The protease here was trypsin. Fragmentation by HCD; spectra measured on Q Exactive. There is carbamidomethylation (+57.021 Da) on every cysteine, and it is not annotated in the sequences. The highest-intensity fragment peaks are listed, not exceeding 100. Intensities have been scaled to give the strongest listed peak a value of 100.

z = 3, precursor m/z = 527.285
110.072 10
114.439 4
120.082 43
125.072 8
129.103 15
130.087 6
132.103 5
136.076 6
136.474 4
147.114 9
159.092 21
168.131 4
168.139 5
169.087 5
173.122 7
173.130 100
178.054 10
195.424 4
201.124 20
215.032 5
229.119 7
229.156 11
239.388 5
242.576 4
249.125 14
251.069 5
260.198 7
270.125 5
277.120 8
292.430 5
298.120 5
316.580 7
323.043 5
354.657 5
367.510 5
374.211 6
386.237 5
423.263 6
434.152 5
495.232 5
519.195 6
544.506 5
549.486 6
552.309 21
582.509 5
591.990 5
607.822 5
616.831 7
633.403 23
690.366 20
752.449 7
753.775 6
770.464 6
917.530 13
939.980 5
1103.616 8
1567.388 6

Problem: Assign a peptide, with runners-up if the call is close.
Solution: SLFEWFHPLYLK
P(correct): 0.99

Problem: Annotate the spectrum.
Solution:
110.072,imm(H)
120.082,imm(F)
129.103,y(1)-H2O
130.087,y(1)-NH3
136.076,imm(Y)
147.114,y(1)
159.092,imm(W)
173.130,a(2)
201.124,b(2)
249.125,FE-CO internal
260.198,y(2)
277.120,FE internal
374.211,PLY internal
423.263,y(3)
552.309,y(8)^2
607.822,y(9)-H2O^2
616.831,y(9)^2
633.403,y(5)
690.366,y(10)^2
770.464,y(6)
917.530,y(7)
1103.616,y(8)

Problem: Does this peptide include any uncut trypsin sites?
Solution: No missed sites.

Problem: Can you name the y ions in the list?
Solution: y1, y2, y3, y5, y6, y7, y8, y9 and y10.